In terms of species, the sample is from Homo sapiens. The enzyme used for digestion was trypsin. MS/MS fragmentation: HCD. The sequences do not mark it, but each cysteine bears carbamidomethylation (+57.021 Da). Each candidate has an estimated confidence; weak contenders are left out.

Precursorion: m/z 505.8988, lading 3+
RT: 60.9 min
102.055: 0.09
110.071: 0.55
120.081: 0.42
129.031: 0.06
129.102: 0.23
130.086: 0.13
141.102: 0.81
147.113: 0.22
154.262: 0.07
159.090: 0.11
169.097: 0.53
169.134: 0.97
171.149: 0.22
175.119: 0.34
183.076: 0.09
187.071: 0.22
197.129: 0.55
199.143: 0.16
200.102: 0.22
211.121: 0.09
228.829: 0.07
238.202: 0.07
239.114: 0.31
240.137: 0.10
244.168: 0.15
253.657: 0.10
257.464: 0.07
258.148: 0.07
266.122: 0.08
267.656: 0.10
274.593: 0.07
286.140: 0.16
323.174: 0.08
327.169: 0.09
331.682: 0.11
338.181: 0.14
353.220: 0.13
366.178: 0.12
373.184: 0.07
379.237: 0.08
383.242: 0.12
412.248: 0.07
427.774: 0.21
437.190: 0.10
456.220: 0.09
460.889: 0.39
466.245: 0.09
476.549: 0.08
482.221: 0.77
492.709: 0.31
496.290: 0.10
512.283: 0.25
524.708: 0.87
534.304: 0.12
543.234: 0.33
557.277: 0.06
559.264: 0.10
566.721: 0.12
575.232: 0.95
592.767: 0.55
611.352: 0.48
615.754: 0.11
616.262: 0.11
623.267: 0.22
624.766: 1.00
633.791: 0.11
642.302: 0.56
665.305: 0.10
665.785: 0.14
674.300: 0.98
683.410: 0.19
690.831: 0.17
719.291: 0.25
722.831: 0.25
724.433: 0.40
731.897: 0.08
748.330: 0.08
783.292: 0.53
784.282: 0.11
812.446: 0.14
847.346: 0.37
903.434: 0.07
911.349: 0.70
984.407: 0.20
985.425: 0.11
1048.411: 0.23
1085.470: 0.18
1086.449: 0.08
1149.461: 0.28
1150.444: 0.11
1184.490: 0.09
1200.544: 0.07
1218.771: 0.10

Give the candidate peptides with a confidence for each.
APVVTHQCWM(+15.99)DR [almost certain, 99%]

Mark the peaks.
y9++ = 624.766; y10++ = 674.300; int. PV-CO = 169.134; y8++ = 575.232; y7++ = 524.708; a2 = 141.102; y11+++ = 482.221; y6 = 911.349; y10-CH4SO++ = 642.302; imm(H) = 110.071; y9-CH4SO++ = 592.767; int. PV = 197.129; b2 = 169.097; y5 = 783.292; y1 = 175.119; y8-CH4SO++ = 543.234; y7-CH4SO++ = 492.709; int. TH = 239.114; y8 = 1149.461; y11++ = 722.831; y5-CH4SO = 719.291; y7 = 1048.411; int. VV-CO = 171.149; y4 = 623.267; y7-CH4SO = 984.407; y11-CH4SO++ = 690.831; int. VV = 199.143; y10-NH3++ = 665.785; int. VTH = 338.181; int. PVVTH = 534.304; y8-NH3++ = 566.721; imm(W) = 159.090; y4-CH4SO = 559.264; int. TH-CO = 211.121; int. VTHQ = 466.245; y3-CH4SO = 373.184